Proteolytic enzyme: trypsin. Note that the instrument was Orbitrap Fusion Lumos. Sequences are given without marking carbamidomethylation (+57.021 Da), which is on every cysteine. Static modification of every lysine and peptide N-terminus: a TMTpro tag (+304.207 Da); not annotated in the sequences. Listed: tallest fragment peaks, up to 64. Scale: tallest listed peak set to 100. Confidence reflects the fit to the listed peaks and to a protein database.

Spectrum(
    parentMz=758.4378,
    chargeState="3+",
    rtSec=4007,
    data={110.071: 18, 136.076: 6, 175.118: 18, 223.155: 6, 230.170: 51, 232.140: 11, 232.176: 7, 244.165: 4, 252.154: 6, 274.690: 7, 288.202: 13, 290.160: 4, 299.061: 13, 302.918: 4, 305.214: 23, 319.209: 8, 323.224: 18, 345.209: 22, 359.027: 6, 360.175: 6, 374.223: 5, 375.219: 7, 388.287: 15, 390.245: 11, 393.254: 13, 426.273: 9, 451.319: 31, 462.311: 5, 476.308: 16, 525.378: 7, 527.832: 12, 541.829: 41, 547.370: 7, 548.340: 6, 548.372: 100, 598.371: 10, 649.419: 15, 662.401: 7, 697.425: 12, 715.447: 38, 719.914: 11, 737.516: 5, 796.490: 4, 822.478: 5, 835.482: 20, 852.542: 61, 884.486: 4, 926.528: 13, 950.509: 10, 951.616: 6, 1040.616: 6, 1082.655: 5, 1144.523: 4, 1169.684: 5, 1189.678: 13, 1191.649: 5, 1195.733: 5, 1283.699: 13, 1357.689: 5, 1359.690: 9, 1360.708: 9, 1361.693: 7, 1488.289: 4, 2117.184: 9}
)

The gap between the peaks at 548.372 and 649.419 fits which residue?
Observed 101.047, residue mass 101.048, matched to threonine (T).

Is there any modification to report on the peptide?
Reportable modification: yes; deamidation on N7.

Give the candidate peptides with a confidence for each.
KDVMLQN(+0.98)GETPK, 99%

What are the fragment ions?
548.372 = y2 | 852.542 = b2 | 541.829 = b4²⁺ | 451.319 = y1 | 305.214 = tag ion | 835.482 = y5 | 476.308 = b3²⁺ | 649.419 = y3 | 719.914 = b7²⁺ | 950.509 = y6 | 598.371 = b5²⁺ | 662.401 = b6²⁺ | 274.690 = y2²⁺ | 951.616 = b3 | 737.516 = b1 | 1191.649 = y8 | 1195.733 = b5 | 1082.655 = b4

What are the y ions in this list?
y1, y2, y3, y5, y6 and y8.

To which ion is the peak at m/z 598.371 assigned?
The ion b5²⁺ accounts for m/z 598.371: the first 5 residues (KDVML), charge 2+.